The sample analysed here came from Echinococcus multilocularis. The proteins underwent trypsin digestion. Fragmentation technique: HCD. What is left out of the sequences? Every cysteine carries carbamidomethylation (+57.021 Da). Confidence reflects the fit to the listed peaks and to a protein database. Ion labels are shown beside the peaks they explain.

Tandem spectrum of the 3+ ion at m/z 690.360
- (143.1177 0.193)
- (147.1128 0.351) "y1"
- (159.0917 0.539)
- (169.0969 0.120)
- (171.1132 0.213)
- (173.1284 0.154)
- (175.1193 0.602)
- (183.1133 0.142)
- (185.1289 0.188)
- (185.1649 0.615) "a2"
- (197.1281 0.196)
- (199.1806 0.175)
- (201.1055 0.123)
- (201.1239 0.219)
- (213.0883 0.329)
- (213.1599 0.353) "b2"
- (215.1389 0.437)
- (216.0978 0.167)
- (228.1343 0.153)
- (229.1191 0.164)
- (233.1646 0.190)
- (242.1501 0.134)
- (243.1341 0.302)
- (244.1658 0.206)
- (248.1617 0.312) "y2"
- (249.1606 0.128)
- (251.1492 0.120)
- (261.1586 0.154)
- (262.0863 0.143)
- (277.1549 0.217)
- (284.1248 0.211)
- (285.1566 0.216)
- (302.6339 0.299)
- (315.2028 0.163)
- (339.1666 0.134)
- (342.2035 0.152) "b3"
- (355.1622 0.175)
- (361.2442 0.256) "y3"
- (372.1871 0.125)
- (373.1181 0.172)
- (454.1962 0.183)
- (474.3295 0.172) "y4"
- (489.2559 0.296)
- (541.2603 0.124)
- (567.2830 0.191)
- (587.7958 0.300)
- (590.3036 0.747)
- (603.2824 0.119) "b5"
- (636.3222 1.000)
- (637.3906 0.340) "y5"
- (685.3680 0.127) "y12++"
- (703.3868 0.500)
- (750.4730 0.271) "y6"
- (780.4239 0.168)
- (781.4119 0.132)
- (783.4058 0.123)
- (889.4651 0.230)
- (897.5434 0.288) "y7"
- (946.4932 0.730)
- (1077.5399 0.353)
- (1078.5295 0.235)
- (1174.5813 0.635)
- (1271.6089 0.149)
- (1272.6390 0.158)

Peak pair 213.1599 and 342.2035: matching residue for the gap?
The peaks are 129.0436 apart, matching glutamate (E) with residue mass 129.0426.

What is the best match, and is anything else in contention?
VLETCPDAASQFIYLLTK (confidence 0.99)

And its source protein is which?
Serine:threonine protein phosphatase 2A (EmuJ_000875600, A0A068YFY6), residues 540 to 557.

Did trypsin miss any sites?
Count: 0.

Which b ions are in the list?
b2, b3 and b5.

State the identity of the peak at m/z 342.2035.
mz=342.2035; ion=b3; description=the first 3 residues (VLE), charge 1+